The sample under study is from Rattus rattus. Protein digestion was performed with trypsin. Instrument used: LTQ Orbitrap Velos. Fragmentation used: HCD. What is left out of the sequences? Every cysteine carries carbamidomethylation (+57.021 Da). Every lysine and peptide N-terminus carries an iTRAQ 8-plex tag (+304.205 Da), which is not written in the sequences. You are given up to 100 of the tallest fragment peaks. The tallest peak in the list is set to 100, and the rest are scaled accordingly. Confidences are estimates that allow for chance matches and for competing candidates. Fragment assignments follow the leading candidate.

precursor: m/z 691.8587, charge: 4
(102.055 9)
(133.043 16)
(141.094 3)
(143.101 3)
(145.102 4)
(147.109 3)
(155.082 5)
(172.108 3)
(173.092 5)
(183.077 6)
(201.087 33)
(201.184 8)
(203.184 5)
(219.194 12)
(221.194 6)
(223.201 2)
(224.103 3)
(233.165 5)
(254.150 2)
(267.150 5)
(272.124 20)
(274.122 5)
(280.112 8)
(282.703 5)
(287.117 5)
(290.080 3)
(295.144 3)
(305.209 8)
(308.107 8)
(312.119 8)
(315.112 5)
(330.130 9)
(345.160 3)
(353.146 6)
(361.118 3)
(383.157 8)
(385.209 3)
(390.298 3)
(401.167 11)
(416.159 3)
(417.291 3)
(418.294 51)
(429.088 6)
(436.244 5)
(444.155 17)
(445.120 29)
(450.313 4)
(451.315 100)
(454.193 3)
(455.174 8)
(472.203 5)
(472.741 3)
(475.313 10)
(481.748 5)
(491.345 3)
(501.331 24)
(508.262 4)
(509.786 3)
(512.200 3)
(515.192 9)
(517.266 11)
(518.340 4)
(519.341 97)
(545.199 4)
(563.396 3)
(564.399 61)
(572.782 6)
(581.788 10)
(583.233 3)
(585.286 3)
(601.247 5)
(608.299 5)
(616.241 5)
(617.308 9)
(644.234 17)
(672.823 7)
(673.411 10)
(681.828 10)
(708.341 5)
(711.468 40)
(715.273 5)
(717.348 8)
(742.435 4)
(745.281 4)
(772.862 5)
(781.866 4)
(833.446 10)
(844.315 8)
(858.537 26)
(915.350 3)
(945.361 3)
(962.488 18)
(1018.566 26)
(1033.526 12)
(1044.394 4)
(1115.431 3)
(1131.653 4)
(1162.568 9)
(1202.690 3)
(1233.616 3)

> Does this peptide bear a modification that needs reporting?
Negative.

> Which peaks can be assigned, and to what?
m/z 451.315: y1
m/z 564.399: y2
m/z 282.703: y2^2
m/z 711.468: y3
m/z 858.537: y4
m/z 1018.566: y5
m/z 509.786: y5^2
m/z 1131.653: y6
m/z 1202.690: y7
m/z 418.294: b1
m/z 519.341: b2
m/z 673.411: b4
m/z 833.446: b5
m/z 962.488: b6
m/z 1033.526: b7
m/z 1162.568: b8
m/z 1233.616: b9
m/z 501.331: b2-H2O
m/z 390.298: a1
m/z 491.345: a2
m/z 155.082: internal PG
m/z 173.092: internal EA-CO
m/z 183.077: internal EA-H2O
m/z 201.087: internal EA
m/z 267.150: internal FF-CO
m/z 272.124: internal AEA
m/z 274.122: internal IC
m/z 280.112: internal CF-CO
m/z 290.080: internal CE
m/z 295.144: internal FF
m/z 308.107: internal CF
m/z 312.119: internal EAE-H2O
m/z 315.112: internal PGC
m/z 330.130: internal EAE
m/z 345.160: internal AIC
m/z 361.118: internal CEA
m/z 385.209: internal AEAI
m/z 401.167: internal EAEA
m/z 416.159: internal TPGC
m/z 444.155: internal PGCE
m/z 455.174: internal CFF
m/z 515.192: internal PGCEA
m/z 644.234: internal PGCEAE
m/z 102.055: immonium E
m/z 133.043: immonium C(cam)
m/z 305.209: tag ion

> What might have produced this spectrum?
LTPGCEAEAEAEAICFFIK (0.99)

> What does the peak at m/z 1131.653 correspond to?
The identity of the m/z 1131.653 peak is y6: the last 6 residues (ICFFIK), charge 1+.

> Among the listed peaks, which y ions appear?
y1, y2, y3, y4, y5, y6 and y7.

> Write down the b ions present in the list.
b1, b2, b4, b5, b6, b7, b8 and b9.